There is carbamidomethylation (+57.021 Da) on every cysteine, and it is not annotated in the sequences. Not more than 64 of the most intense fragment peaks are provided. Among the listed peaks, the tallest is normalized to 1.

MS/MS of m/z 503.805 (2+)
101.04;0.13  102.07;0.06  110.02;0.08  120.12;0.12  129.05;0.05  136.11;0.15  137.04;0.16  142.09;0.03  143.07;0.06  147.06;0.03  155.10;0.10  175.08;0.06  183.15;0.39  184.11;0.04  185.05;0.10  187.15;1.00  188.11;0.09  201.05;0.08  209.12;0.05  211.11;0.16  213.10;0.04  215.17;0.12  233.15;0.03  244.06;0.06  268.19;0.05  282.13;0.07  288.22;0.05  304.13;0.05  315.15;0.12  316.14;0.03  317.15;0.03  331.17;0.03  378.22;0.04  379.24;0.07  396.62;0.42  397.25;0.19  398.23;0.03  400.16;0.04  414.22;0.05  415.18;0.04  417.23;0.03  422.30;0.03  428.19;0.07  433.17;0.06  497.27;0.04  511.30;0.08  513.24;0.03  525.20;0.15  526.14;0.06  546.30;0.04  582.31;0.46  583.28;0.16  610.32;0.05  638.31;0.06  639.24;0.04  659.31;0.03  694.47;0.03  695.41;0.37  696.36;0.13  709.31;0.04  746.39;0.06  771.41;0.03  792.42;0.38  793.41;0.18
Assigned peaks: 137.04 = y1-H2O, 155.10 = y1, 187.15 = a2, 215.17 = b2, 268.19 = y2, 378.22 = y3-H2O, 379.24 = y3-NH3, 396.62 = y7++, 511.30 = y4, 582.31 = y5, 583.28 = y5 isotope, 695.41 = y6, 696.36 = y6 isotope, 792.42 = y7, 793.41 = y7 isotope
ID: TLPLADQIK(+8) (prob. 99%)
PTMs: a heavy SILAC label on K9; Formula: C39[13C]6H79N9[15N]2O14; Calculated monoisotopic mass: 1005.5950 Da; Bond coverage: 6 of 8; Protein's organism: Homo sapiens; Order taken from the database: T1-L2, D6-Q7

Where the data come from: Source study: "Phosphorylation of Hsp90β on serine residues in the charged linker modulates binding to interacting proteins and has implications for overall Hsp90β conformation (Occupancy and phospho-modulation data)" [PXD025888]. Sample source (organism): Homo sapiens. Source instrument: Orbitrap Fusion. Fragment masses are of low resolution, good to about 0.5 m/z.